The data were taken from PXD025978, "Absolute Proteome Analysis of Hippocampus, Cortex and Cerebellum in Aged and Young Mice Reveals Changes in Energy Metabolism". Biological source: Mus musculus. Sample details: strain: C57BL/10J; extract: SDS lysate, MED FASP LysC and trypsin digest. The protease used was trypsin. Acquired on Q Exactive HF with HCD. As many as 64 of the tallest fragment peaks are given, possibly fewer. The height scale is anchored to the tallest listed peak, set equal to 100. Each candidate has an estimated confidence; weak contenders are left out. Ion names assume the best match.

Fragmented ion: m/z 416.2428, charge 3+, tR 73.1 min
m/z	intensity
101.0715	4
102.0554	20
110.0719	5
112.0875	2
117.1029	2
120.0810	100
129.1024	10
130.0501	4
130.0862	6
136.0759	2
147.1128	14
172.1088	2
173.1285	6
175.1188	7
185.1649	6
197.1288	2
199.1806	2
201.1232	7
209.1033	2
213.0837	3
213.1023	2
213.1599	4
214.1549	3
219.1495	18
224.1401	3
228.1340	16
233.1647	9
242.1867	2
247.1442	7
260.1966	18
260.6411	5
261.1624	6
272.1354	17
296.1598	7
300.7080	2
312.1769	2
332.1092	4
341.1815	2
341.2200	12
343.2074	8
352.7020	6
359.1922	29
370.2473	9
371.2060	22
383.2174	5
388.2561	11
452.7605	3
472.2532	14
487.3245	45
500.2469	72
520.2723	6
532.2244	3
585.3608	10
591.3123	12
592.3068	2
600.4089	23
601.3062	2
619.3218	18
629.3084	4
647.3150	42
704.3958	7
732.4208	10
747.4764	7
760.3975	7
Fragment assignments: 101.07 is imm. Q, 102.06 is imm. E, 112.09 is imm. R-NH3, 120.08 is imm. F, 129.10 is y1-H2O, 130.09 is y1-NH3, 147.11 is y1, 185.16 is int. LV-CO, 213.16 is int. LV, 228.13 is int. VQ, 233.16 is int. FL-CO, 242.19 is y2-H2O, 260.20 is y2, 261.16 is int. FL, 272.14 is b2, 300.71 is y5^2, 341.22 is int. LVQ, 343.21 is a3, 370.25 is y3-H2O, 371.21 is b3, 388.26 is y3, 472.25 is a4, 487.32 is y4, 500.25 is b4, 600.41 is y5, 619.32 is a5, 629.31 is b5-H2O, 647.32 is b5, 747.48 is y6, 760.40 is b6
Peptide candidates: {"RDVEFLVQLK": 0.99}
Modified residues: none | Molecular formula: C57H95N15O16 | Monoisotopic mass: 1245.7081 Da | Precursor mass error: -1.2 ppm | Share of listed intensity explained: 74% | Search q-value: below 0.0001 | Source protein: Phosphatidylinositol 5-phosphate 4-kinase type-2 gamma (Pip4k2c, Q91XU3) | Species: Mus musculus